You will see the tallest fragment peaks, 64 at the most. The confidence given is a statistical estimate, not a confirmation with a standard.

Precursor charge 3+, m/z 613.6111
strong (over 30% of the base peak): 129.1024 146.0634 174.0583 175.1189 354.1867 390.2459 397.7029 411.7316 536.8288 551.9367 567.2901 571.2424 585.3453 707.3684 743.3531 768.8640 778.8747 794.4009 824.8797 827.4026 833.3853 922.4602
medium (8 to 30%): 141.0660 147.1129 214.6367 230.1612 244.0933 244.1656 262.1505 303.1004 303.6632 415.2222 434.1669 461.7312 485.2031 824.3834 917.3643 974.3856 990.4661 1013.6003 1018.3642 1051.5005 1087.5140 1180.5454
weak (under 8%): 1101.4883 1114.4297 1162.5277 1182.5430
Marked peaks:
146.0634	a1
794.4009	y7
707.3684	y6
174.0583	b1
833.3853	y15^2
397.7029	y7^2
922.4602	y9
175.1189	y1
768.8640	y14^2
390.2459	y3
354.1867	y6^2
824.8797	y15-17^2
303.6632	y5^2
824.3834	y15-18^2
1051.5005	y10
974.3856	b8
262.1505	y2
1180.5454	y11
461.7312	y9^2
303.1004	b2
917.3643	b7
244.0933	int EN
1162.5277	y11-18
Leading candidate: (ac)-MENNKEEGASTSEKSR (prob. 0.99)
Formula: C71H119N23O32S
Bonds covered: 12 of 15
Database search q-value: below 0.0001
Protein: Transcriptional regulator ATRX (Atrx, Q61687)
Species: Mus musculus
Stretches of unproven order: N3-K5, S12-E13

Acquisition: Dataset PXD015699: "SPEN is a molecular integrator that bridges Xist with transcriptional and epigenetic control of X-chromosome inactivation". The material is from Mus musculus. Nuclear extracts from 50 million cells, sonication and Benzonase digestion, overnight GFP-trap magnetic agarose immunoprecipitation, five washes. The peptides come from proteins digested with trypsin. The mass spectrometer used was Q Exactive HF-X, with HCD as the fragmentation method.